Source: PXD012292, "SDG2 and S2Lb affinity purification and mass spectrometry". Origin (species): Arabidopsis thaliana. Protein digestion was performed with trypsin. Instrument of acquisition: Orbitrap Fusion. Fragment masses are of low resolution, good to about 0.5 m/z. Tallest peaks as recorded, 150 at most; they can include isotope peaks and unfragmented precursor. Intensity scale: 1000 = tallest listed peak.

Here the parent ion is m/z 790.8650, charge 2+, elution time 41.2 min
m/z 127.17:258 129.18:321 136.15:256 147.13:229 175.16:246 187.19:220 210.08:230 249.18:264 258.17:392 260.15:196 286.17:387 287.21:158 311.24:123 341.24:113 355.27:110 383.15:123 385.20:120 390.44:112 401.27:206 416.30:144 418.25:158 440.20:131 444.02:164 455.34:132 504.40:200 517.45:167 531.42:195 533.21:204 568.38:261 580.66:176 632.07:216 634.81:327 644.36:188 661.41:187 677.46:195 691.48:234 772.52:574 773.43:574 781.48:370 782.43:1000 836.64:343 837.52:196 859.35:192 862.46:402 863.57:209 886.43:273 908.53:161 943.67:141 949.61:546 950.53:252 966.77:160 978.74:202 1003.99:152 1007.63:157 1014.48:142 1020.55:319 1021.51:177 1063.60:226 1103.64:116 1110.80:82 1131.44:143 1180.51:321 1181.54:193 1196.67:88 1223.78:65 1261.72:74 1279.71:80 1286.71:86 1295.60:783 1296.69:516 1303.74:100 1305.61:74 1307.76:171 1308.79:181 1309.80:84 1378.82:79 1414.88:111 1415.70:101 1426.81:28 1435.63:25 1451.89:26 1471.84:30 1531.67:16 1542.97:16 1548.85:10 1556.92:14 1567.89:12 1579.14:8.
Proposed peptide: VWDC[Carbamidomethyl]ASGQC[Carbamidomethyl]TGVLK
Reliability: 99%
Mods: carbamidomethylation on C4 and carbamidomethylation on C9 | Formula: C66H105N19O22S2 | Precursor mass error: +2.0 ppm | Backbone bonds with an ion: 10 of 13 | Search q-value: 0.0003 | Measured neutral mass: 1579.715 Da | Order not shown by the fragments: V1-W2, G7-Q8, G11-V12
What each peak is: y1-H2O at 129.18 | y1 at 147.13 | a2 at 258.17 | y2 at 260.15 | b2 at 286.17 | y3-H2O at 341.24 | b3-H2O at 383.15 | b3 at 401.27 | y4 at 416.30 | y5 at 517.45 | a4 at 533.21 | y6 at 677.46 | p-H2O++ at 781.48 | y8 at 862.46 | y8 isotope at 863.57 | b8-H2O at 886.43 | y9 at 949.61 | y9 isotope at 950.53 | y10 at 1020.55 | y10 isotope at 1021.51 | y11 at 1180.51 | y11 isotope at 1181.54 | y12 at 1295.60 | y12 isotope at 1296.69